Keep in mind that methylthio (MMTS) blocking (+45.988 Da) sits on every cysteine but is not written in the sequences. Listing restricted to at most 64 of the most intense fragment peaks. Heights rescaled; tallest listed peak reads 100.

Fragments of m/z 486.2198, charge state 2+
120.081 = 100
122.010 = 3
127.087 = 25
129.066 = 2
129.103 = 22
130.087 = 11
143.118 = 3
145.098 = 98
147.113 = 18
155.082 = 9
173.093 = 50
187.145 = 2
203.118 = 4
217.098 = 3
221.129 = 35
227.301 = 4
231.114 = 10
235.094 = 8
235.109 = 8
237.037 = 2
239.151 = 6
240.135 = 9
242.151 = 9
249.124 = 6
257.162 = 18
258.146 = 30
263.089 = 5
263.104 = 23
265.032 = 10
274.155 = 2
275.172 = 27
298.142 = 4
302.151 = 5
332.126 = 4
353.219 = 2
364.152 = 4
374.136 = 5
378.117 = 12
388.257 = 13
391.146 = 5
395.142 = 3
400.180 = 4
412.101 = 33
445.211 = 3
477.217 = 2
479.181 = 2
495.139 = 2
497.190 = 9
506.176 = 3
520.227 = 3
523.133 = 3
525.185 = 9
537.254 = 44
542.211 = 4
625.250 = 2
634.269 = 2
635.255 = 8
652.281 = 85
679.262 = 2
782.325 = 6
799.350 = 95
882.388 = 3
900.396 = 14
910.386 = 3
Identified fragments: Imm-F (120.081); y1-H2O (129.103); y1-NH3 (130.087); a2 (145.098); y1 (147.113); b2-H2O (155.082); b2 (173.093); TF-CO internal (221.129); TF-H2O internal (231.114); CL-CO internal (235.094); FD-CO internal (235.109); DC-CO internal (237.037); LQ internal (242.151); TF internal (249.124); y2-H2O (257.162); y2-NH3 (258.146); CL internal (263.089); FD internal (263.104); DC internal (265.032); y2 (275.172); b3-H2O (302.151); TFD internal (364.152); DCL internal (378.117); y3 (388.257); CLQ internal (391.146); y6(2+) (400.180); FDC internal (412.101); parent-H2O(2+) (477.217); DCLQ internal (506.176); y4-NH3 (520.227); FDCL internal (525.185); y4 (537.254); y5-H2O (634.269); y5-NH3 (635.255); y5 (652.281); b6-H2O (679.262); y6-NH3 (782.325); y6 (799.350); y7-H2O (882.388); y7 (900.396)
Likeliest peptide: ATFDCLQK - 0.99
Error: -0.2 ppm | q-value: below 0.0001 | Precursor neutral mass: 970.425 Da | Order not fixed by the main ion series: none

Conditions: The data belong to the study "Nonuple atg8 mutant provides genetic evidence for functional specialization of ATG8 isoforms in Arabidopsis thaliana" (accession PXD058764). The material is from Arabidopsis thaliana. The sample: strain: Col-0; material: seedlings, 7-day-old; extract: streptavidin pull-down of biotinylated proteins, on-bead trypsin digest. The peptides result from digestion with trypsin. Recorded with HCD fragmentation (instrument: Orbitrap Exploris 480).